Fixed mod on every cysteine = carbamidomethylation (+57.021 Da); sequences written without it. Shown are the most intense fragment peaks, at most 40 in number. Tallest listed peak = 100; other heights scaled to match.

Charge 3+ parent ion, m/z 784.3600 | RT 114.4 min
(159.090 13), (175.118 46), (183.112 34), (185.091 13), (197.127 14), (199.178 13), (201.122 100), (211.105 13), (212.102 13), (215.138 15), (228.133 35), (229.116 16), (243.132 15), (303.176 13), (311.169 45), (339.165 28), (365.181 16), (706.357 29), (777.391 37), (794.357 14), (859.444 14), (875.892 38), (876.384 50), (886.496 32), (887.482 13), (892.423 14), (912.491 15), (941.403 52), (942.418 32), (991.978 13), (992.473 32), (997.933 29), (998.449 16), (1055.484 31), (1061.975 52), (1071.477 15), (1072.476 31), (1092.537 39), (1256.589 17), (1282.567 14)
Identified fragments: a2 = 201.12 | y20++ = 1061.98 | y17++ = 941.40 | y1 = 175.12 | y16++ = 875.89 | y8 = 777.39 | int(VGA) = 228.13 | y10 = 1055.48 | y7 = 706.36 | b4-H2O = 339.17 | b2 = 229.12 | y9 = 892.42 | y15++ = 794.36 | b2-H2O = 211.11 | y2 = 303.18
Candidate peptides: {"EVGALMYVGQPEYDAGFAAGQR with a sodium ion in place of a proton (+21.982 Da); the site is not settled": 0.40, "other": 0.60}
Precursor neutral mass: 2350.058 Da

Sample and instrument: Proteins were digested with trypsin. Source instrument: Q Exactive.